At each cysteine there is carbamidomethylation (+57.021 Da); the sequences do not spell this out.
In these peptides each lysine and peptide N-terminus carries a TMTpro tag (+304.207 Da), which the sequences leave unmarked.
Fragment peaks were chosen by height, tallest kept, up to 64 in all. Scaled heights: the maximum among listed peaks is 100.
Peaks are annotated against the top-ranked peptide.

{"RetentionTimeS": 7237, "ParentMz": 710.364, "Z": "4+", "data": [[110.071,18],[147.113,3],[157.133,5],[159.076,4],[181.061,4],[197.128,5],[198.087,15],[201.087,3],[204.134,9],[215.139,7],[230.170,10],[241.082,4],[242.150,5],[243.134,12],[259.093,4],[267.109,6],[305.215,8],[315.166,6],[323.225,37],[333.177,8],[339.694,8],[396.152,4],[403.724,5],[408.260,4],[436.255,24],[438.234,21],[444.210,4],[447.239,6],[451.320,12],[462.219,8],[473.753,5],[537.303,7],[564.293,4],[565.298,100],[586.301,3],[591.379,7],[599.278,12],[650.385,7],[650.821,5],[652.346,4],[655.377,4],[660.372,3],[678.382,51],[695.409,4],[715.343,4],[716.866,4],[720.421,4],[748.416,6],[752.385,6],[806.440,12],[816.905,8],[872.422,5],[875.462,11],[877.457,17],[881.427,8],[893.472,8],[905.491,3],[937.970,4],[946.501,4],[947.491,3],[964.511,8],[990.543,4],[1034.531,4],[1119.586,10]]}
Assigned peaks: 565.298 = b2; 678.382 = b3; 436.255 = b1; 110.071 = imm H; 806.440 = b4; 243.134 = internal-EL; 451.320 = y1; 875.462 = b5-18; 881.427 = y13^2; 816.905 = y12^2; 964.511 = b6; 893.472 = b5; 305.215 = whole tag; 537.303 = a2; 215.139 = internal-EL-28; 650.385 = a3; 752.385 = y11^2; 267.109 = internal-EH; 748.416 = y4-18; 872.422 = y13-18^2; 242.150 = internal-LQ; 937.970 = y14^2; 259.093 = internal-EE; 946.501 = b6-18; 241.082 = internal-EE-18; 159.076 = internal-SA; 716.866 = y10^2; 652.346 = y9^2; 408.260 = a1; 396.152 = internal-EHE; 947.491 = b6-17; 201.087 = internal-EA; 660.372 = b3-18
Proposed sequence: MELQSALEEAEASLEHEEGK
Confidence in the match: near certain, 99%
Chemical formula: C108[13C]14H198N26[15N]4O44S; Calculated mass: 2837.4250 Da; Share of listed intensity explained: 61%; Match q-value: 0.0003; Source protein: Myosin-7 (MYH7, P12883); Position in protein: 1538-1557; Organism: Homo sapiens; Order not fixed by the main ion series: A12-G19
Another precursor seems to contribute: TLNDELEIIEGM[+15.9949]K [z=3] - 655.377 = y3; 877.457 = b5; 990.543 = b6; 1119.586 = b7

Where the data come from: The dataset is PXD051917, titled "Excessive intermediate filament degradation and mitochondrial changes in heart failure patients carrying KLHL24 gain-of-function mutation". Organism: Homo sapiens. Proteins were digested with trypsin. Peptides were fragmented with HCD and the spectra were recorded on Orbitrap Exploris 480.